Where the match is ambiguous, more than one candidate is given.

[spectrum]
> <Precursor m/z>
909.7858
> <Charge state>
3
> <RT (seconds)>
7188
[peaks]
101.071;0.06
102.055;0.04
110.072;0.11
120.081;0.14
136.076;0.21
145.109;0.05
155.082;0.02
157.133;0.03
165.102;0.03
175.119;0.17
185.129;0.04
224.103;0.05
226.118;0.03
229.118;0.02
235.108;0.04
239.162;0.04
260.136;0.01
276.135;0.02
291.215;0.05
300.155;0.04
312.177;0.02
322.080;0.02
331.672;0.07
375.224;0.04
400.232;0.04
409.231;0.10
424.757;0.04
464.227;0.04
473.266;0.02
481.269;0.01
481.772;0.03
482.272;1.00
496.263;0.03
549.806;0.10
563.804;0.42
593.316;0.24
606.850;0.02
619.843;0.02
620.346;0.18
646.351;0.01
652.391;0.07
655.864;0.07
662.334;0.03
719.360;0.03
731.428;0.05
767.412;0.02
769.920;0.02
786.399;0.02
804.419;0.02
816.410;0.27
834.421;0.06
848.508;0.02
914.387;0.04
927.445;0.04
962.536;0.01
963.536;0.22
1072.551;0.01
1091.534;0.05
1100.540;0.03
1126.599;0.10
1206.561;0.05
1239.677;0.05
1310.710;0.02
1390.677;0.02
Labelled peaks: y1 +R 175.119, y2 +H 312.177, y3 +P 409.231, y4 +S 496.263, y5 +P 593.316, y8 +PGS[Phospho] 914.387, b5^2 375.224, b6 +V 848.508, b6^2 424.757, b7 +D 963.536, b7^2 482.272, b8 +Y 1126.599, b8^2 563.804, b9 +L 1239.677, b9^2 620.346, b10 +A 1310.710, b10^2 655.864, b12^2 +LD 769.920, y6-H3PO4 662.334, y6-H3PO4^2 331.672, y7-H3PO4 719.360, y8-H3PO4 816.410, y10-H3PO4 1091.534, y11-H3PO4 1206.561, y13-H3PO4 1390.677, b5-H2O 731.428, b7-H2O^2 473.266, int. PG 155.082, int. LA-CO 157.133, int. LA 185.129, int. QP 226.118, int. LD 229.118, int. FQ 276.135, int. ALD 300.155, int. PGS[Phospho] 322.080, Imm-Q 101.071, Imm-H 110.072, Imm-F 120.081, Imm-Y 136.076, tag ion 145.109
What it could be:
1. [iTRAQ4plex]-K[iTRAQ4plex]STGSVDYLALDFQPGS[Phospho]PSPHR - confident, 99%
Formula: C112[13C]6H184N31[15N]2O39P; Error: +1.7 ppm; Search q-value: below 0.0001; Organism: Mus musculus; Neutral mass: 2726.336 Da; Residues whose order the peaks leave open: K1-S5, L11-D12, F13-Q14, P15-S17

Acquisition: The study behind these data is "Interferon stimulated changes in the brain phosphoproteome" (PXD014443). Source species: Mus musculus. Experimental condition: material: primary astrocytes; extract: singly phosphorylated peptides; fraction: 2. Digestion: trypsin. Acquisition was done on Q Exactive.